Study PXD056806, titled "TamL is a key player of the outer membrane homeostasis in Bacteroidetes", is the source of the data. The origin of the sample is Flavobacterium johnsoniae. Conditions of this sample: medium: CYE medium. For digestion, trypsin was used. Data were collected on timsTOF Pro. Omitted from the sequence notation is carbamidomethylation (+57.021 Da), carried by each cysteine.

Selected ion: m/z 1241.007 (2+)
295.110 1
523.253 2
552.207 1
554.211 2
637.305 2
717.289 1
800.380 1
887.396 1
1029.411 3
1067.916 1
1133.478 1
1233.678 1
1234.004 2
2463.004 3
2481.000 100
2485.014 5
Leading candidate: MYEQYGQEFSSDESYNNAYR (prob. 90%)
Elemental formula: C107H145N27O40S | Share of listed intensity explained: 87% | Bonds covered: 7 of 19 | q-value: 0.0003
Ions assigned:
295.110,b2
523.253,y4
552.207,b4
637.305,y5
800.380,y6
887.396,y7
1029.411,b8
2481.000,prec